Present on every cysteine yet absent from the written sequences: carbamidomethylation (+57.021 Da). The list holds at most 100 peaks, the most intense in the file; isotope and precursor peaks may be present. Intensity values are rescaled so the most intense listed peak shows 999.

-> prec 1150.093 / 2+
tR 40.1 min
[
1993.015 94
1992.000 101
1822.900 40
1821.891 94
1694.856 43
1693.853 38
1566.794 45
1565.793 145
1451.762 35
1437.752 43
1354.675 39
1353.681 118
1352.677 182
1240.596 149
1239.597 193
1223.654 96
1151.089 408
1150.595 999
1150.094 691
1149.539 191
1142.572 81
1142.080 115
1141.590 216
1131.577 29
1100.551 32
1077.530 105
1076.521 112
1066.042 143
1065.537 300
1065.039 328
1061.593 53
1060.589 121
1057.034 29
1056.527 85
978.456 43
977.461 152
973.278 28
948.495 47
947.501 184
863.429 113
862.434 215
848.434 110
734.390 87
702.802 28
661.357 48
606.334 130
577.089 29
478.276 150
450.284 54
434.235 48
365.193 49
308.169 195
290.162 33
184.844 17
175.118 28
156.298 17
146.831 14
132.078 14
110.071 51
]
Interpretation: VAHGLQQNVLYVDSNGGLTASR
Conf.: 99%
Calculated mass: 2298.1717 Da
Protein: DNA repair protein RAD51 homolog 4 (RAD51D, O75771)
Location: 124-145
Species: Homo sapiens
Fragment annotation: 110.071 Imm-H | 175.118 y1 | 290.162 b3-H2O | 308.169 b3 | 365.193 b4 | 434.235 y4 | 450.284 a5 | 478.276 b5 | 606.334 b6 | 661.357 y7 | 734.390 b7 | 848.434 b8 | 862.434 y9 | 947.501 b9 | 977.461 y10 | 1056.527 y20-NH3 2+ | 1057.034 y20-NH3 2+ isotope | 1060.589 b10 | 1061.593 b10 isotope | 1065.039 y20 2+ | 1065.537 y20 2+ isotope | 1066.042 y20 2+ 2nd isotope | 1076.521 y11 | 1077.530 y11 isotope | 1100.551 y21 2+ | 1141.590 prec-NH3 2+ | 1150.094 prec 2+ | 1150.595 prec 2+ isotope | 1151.089 prec 2+ 2nd isotope | 1223.654 b11 | 1239.597 y12 | 1240.596 y12 isotope | 1352.677 y13 | 1353.681 y13 isotope | 1354.675 y13 2nd isotope | 1437.752 b13 | 1451.762 y14 | 1565.793 y15 | 1566.794 y15 isotope | 1693.853 y16 | 1694.856 y16 isotope | 1821.891 y17 | 1822.900 y17 isotope | 1992.000 y19 | 1993.015 y19 isotope

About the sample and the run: This one is from Homo sapiens. Peptide fragmentation: HCD.